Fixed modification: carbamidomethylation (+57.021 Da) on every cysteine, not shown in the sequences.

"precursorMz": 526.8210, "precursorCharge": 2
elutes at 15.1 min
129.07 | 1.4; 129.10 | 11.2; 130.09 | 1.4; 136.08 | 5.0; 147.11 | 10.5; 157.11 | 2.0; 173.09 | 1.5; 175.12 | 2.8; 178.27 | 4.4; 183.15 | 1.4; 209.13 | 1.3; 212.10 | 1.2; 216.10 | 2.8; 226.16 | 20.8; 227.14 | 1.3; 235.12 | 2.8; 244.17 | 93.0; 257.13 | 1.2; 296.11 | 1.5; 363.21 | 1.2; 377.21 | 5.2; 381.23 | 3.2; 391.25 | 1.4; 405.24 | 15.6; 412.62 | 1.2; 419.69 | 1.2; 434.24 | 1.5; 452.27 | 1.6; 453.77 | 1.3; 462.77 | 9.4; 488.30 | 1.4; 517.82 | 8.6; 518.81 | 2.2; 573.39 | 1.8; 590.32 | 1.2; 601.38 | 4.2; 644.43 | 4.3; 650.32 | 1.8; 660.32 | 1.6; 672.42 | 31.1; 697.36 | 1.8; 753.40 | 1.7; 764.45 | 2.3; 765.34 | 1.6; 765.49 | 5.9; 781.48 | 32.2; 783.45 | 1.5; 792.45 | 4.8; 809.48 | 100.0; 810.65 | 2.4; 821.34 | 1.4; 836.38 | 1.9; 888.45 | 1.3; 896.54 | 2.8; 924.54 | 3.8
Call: RLAFIAHPK
Certainty: 99%
Formula: C50H81N15O10
Calculated monoisotopic mass: 1051.6291 Da
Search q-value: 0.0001
Order taken from the database: A3-F4
Annotated peaks: 129.10 -> y1-H2O | 130.09 -> y1-NH3 | 147.11 -> y1 | 226.16 -> y2-H2O | 227.14 -> y2-NH3 | 235.12 -> internal-HP | 244.17 -> y2 | 363.21 -> y3-H2O | 381.23 -> y3 | 405.24 -> b7²⁺ | 452.27 -> y4 | 453.77 -> b8²⁺ | 488.30 -> b4 | 573.39 -> a5 | 601.38 -> b5 | 644.43 -> a6 | 672.42 -> b6 | 781.48 -> a7 | 783.45 -> y7 | 792.45 -> b7-NH3 | 809.48 -> b7 | 896.54 -> y8

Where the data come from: The sample originates from Mus musculus. Sample details: material: brain; time: adult; extract: 80S ribosome (monosome) proteins. Proteins were subjected to digestion with trypsin. Recorded with HCD fragmentation (instrument: Orbitrap Fusion Lumos).